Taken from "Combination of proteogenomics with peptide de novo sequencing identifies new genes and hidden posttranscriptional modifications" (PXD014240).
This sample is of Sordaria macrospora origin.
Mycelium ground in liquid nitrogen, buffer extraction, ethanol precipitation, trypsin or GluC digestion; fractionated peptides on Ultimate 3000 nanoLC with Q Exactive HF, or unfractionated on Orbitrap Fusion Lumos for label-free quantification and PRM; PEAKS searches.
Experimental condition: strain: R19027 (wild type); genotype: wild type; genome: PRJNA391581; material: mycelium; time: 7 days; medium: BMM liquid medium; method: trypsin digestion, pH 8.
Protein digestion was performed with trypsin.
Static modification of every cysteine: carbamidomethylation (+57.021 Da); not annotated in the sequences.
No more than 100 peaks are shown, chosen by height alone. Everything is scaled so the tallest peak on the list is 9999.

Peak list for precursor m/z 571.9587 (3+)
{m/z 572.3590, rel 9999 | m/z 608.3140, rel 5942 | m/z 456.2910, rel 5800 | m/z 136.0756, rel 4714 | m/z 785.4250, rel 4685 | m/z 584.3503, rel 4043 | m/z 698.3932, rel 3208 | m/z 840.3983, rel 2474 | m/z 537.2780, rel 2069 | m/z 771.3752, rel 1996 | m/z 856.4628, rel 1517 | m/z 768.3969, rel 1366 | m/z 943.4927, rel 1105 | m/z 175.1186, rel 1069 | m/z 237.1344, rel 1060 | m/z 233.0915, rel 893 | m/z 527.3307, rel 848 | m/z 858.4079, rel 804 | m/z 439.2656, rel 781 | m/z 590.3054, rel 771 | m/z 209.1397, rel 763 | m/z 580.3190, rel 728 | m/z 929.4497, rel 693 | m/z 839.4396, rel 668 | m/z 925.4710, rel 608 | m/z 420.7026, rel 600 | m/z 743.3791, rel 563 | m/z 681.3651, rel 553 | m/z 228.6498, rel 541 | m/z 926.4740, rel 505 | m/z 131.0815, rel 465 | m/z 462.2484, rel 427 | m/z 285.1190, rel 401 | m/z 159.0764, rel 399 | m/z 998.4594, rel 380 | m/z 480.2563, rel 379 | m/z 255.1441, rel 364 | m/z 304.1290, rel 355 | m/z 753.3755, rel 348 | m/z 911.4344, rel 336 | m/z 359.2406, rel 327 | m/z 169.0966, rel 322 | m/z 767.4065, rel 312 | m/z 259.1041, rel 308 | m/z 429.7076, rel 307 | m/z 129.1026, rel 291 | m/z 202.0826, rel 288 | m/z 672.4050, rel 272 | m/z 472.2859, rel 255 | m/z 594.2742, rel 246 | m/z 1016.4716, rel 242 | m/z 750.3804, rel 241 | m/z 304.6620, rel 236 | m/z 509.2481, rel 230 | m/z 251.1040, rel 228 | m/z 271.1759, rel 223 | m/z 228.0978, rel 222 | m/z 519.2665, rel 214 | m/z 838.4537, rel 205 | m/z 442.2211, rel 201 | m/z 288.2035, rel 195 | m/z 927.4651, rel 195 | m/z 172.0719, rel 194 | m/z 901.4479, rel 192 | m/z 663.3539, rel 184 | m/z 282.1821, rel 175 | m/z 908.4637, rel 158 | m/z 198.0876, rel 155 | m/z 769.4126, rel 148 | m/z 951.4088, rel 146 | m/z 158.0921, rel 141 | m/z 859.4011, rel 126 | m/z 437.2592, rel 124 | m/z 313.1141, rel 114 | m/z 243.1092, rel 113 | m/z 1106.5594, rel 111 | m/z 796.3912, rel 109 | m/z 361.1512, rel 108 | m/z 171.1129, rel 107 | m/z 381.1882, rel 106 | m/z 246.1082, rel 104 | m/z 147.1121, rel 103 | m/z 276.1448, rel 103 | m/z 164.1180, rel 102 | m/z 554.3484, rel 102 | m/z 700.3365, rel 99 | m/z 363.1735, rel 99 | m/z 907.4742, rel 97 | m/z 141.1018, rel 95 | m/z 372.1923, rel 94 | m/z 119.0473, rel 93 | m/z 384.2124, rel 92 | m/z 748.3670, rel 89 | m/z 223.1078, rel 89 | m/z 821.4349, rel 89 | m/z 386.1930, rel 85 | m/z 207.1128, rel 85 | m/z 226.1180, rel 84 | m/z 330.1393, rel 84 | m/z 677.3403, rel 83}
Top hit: HVGSVGAYSASNGAPAIR
Estimated probability: 0.99
Calculated monoisotopic mass: 1712.8594 Da
Explained intensity: 78%
Species: Sordaria macrospora
Measured neutral mass: 1712.854 Da
Stretches of unproven order: H1-V2, G3-S4
Peaks accounted for: 608.31 [b7], 456.29 [y4], 136.08 [Imm-Y], 785.43 [y8], 584.35 [y6], 698.39 [y7], 840.40 [b9-H2O], 537.28 [b6], 771.38 [b8], 856.46 [y9], 768.40 [y8-NH3], 943.49 [y10], 175.12 [y1], 237.13 [b2], 233.09 [internal YS-H2O], 527.33 [y5], 858.41 [b9], 439.27 [y4-NH3], 590.31 [b7-H2O], 209.14 [a2], 580.32 [a7], 929.45 [b10], 839.44 [y9-NH3], 420.70 [b9-H2O++], 743.38 [a8], 681.37 [y7-NH3], 228.65 [y4++], 131.08 [internal SA-CO], 462.25 [b5-H2O], 159.08 [internal SA], 998.46 [b11-H2O], 480.26 [b5], 753.38 [b8-H2O], 911.43 [b10-H2O], 359.24 [y3], 169.10 [internal AP], 767.41 [y8-H2O], 259.10 [internal SNG], 429.71 [b9++], 202.08 [internal SN], 594.27 [b13++], 1016.47 [b11], 304.66 [b7++], 251.10 [internal YS], 271.18 [y2-NH3], 228.10 [internal SAS-H2O], 519.27 [b6-H2O], 838.45 [y9-H2O], 288.20 [y2], 172.07 [internal NG], 901.45 [a10], 282.18 [internal PAI], 158.09 [y1-NH3], 243.11 [internal NGA], 1106.56 [y11], 381.19 [b4], 246.11 [internal SAS], 276.14 [b3-H2O], 363.17 [b4-H2O], 141.10 [internal AP-CO], 384.21 [y8-H2O++], 223.11 [internal YS-CO], 386.19 [b8++], 226.12 [internal GAP], 330.14 [internal ASNG]